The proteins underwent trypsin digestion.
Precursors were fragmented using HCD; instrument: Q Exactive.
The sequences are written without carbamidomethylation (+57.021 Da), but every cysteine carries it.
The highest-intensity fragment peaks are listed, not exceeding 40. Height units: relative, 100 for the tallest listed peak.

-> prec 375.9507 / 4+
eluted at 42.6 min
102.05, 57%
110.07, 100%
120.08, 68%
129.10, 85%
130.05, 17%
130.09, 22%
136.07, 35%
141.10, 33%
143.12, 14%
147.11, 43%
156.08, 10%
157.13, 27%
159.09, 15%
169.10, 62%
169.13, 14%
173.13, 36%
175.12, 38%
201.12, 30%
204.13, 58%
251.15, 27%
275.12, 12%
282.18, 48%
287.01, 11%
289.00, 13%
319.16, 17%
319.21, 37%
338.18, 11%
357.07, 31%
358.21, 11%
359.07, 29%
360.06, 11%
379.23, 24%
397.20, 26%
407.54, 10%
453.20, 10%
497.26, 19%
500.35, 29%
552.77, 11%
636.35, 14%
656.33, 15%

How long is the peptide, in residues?
14 amino acid residues.

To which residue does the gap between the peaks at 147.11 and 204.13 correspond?
For a gap of 57.02, the match is glycine (G), with residue mass 57.02.

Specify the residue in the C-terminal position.
Lysine [K].

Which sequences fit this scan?
  PALPESLHHSLDGK (99%)

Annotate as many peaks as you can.
147.11 = y1 +K, 204.13 = y2 +G, 319.16 = y3 +D, 656.33 = y6 +HSL, 397.20 = y7^2+ +H, 497.26 = y9^2+ +SL, 169.10 = b2 +PA, 282.18 = b3 +L, 379.23 = b4 +P, 129.10 = y1-18, 130.09 = y1-17, 552.77 = y10-18^2+, 141.10 = a2, 173.13 = internal-SL-28, 201.12 = internal-SL, 251.15 = internal-LH, 275.12 = internal-HH, 338.18 = internal-SLH, 102.05 = Imm-E, 110.07 = Imm-H

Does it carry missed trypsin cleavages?
Zero.

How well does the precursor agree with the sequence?
The deviation from the calculated m/z of 375.9506 is +0.3 ppm.

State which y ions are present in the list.
y1, y2, y3, y6, y7 and y9.